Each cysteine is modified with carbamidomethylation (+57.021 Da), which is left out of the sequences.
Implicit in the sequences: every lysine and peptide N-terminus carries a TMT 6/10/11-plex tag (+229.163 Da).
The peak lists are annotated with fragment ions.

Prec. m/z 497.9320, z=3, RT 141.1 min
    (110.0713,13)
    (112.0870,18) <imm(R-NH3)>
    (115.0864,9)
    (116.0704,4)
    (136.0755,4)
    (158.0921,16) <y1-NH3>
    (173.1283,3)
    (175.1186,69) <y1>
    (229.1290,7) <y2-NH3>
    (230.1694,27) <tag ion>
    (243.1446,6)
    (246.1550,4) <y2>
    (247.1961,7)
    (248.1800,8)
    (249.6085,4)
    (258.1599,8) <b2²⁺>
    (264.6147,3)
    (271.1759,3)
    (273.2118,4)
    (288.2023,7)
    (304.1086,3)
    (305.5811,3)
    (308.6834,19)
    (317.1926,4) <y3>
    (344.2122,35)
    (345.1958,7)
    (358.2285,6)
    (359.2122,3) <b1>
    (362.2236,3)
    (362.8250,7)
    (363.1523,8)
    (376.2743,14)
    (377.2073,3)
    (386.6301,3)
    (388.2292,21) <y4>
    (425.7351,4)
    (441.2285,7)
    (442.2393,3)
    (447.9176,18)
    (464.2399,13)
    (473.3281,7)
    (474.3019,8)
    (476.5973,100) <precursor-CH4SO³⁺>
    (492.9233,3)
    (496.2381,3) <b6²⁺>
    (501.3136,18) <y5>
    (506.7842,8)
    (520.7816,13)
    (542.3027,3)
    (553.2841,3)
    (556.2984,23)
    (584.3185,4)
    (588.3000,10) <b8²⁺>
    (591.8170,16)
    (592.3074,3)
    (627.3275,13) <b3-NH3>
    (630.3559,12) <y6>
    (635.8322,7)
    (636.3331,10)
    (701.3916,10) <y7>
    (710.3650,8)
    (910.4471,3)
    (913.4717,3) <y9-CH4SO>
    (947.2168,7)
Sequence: EREM[Oxidation]AELAAAR - confident, 99%
Modifications: oxidation on M4
Chemical formula: C58[13C]4H107N18[15N]O21S
Theoretical neutral mass: 1490.7714 Da
Explained intensity: 49%
Cleavages seen: 9 of 10
Protein: Flagellar associated protein (CHLRE_03g171900v5, A0A2K3DX53)
Protein positions: 414-424
Protein's organism: Chlamydomonas reinhardtii
Residues whose order the peaks leave open: E3-M4

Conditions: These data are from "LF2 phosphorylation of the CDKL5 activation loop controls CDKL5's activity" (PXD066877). The sample material stems from Chlamydomonas reinhardtii. Conditions of this sample: method: TMT 6-plex, Q Exactive Plus. The proteins were cleaved with trypsin. Peptides were fragmented with HCD.